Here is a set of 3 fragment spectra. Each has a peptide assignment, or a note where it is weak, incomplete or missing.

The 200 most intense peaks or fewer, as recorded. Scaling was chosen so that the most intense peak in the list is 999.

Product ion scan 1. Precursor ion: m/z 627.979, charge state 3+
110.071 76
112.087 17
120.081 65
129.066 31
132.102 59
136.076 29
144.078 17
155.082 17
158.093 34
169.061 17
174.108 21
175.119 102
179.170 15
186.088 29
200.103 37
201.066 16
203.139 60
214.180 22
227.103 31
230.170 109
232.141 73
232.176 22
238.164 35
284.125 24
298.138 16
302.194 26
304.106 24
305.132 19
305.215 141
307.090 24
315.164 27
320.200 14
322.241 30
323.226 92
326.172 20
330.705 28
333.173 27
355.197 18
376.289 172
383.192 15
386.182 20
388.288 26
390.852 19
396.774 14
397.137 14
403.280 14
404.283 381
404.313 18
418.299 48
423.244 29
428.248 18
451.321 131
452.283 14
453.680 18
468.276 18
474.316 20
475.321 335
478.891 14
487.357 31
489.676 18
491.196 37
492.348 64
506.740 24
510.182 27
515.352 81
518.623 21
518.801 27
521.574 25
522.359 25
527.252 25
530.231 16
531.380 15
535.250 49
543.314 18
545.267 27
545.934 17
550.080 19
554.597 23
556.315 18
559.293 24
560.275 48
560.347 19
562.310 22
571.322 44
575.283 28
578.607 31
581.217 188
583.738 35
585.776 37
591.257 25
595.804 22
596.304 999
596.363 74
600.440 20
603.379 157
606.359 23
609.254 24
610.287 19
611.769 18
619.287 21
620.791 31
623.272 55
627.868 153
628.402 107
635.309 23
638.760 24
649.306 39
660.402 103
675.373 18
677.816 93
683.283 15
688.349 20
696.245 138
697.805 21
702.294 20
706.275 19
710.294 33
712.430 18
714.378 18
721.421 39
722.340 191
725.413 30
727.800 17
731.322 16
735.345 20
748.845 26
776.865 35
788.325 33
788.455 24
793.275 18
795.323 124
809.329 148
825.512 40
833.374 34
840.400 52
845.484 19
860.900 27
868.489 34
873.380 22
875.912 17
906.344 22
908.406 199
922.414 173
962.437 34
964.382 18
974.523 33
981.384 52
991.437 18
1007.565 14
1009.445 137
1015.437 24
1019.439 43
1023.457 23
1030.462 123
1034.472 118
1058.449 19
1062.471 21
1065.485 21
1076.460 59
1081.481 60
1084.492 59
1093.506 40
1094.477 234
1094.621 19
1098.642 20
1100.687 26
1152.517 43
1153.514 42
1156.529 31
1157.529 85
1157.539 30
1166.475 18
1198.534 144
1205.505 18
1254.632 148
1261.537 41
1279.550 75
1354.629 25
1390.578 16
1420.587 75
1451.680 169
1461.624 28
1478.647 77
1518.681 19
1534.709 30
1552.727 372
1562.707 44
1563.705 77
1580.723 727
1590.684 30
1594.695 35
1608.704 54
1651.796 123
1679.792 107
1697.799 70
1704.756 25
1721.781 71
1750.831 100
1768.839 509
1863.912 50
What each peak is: -
ID: no reliable match

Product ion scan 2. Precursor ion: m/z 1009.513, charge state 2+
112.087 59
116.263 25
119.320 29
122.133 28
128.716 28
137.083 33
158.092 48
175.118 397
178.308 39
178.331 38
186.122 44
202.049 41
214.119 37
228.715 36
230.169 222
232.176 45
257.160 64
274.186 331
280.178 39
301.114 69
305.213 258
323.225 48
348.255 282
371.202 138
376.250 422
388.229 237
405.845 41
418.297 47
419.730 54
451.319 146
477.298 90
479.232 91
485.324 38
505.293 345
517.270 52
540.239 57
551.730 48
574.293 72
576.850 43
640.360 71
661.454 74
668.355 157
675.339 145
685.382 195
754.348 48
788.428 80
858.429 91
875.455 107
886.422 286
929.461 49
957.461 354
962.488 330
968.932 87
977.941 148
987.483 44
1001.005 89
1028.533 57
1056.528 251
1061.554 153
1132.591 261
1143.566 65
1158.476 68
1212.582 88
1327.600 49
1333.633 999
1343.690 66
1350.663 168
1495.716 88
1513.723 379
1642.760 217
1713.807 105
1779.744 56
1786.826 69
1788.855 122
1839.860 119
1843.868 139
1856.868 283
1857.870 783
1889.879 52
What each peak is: 175.118 (y1 +R); 274.186 (y2 +V); 388.229 (y3 +N); 517.270 (y4 +E); 574.293 (y5 +G); 675.339 (y6 +T); 788.428 (y7 +L); 875.455 (y8 +S); 962.488 (y9 +S); 1061.554 (y10 +V); 1132.591 (y11 +A); 1350.663 (y12 +W[+31.9898]); 1513.723 (y13 +Y); 1642.760 (y14 +E); 376.250 (b1 +[+304.2071]-A); 505.293 (b2 +E); 668.355 (b3 +Y); 886.422 (b4 +W[+31.9898]); 957.461 (b5 +A); 1056.528 (b6 +V); 1143.566 (b7 +S); 158.092 (y1-NH3); 257.160 (y2-NH3); 371.202 (y3-NH3); 858.429 (y8-NH3); 1333.633 (y12-NH3); 1495.716 (y13-H2O); 1212.582 (b8-H2O); 348.255 (a1); 477.298 (a2); 640.360 (a3); 929.461 (a5); 1028.533 (a6); 186.122 (int(NV-CO)); 214.119 (int(NV)); 301.114 (int(GEN)); 112.087 (R-NH3 immonium); 305.213 (whole tag)
ID: [+304.2071]-AEYW[+31.9898]AVSSLTGENVR - 0.90
Elemental formula: C82[13C]7H137N21[15N]2O30 | Calculated mass: 2017.0077 Da | Order not shown by the fragments: none

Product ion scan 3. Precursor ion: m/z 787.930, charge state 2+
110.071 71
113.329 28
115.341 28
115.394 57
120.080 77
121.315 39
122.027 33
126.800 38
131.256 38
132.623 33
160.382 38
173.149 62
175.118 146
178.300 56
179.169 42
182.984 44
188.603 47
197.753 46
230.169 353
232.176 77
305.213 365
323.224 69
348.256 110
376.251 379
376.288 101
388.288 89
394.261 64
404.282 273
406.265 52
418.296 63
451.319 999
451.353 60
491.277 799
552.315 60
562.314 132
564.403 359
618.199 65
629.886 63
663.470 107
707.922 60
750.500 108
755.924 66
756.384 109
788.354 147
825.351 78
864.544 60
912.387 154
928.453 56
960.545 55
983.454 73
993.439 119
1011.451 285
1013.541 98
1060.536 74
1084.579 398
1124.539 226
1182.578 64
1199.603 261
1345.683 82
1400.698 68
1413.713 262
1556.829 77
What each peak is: 451.319 (y1 +K[+304.2071]); 564.403 (y2 +I); 663.470 (y3 +V); 750.500 (y4 +S); 864.544 (y5 +N); 1013.541 (y6 +C[+45.9877]); 1084.579 (y7 +A); 1199.603 (y8 +N[+0.9840]); 376.251 (b1 +[+304.2071]-A); 491.277 (b2 +N[+0.9840]); 562.314 (b3 +A); 825.351 (b5 +C[+45.9877]N); 912.387 (b6 +S); 1011.451 (b7 +V); 1124.539 (b8 +I); 1182.578 (y8-NH3); 993.439 (b7-H2O); 348.256 (a1); 983.454 (a7); 305.213 (whole tag)
ID: [+304.2071]-AN[+0.9840]AC[+45.9877]NSVIK[+304.2071] - 0.90

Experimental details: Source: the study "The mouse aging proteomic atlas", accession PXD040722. Biological source: Mus musculus. Cleaved with trypsin. Source instrument: Orbitrap Fusion Lumos.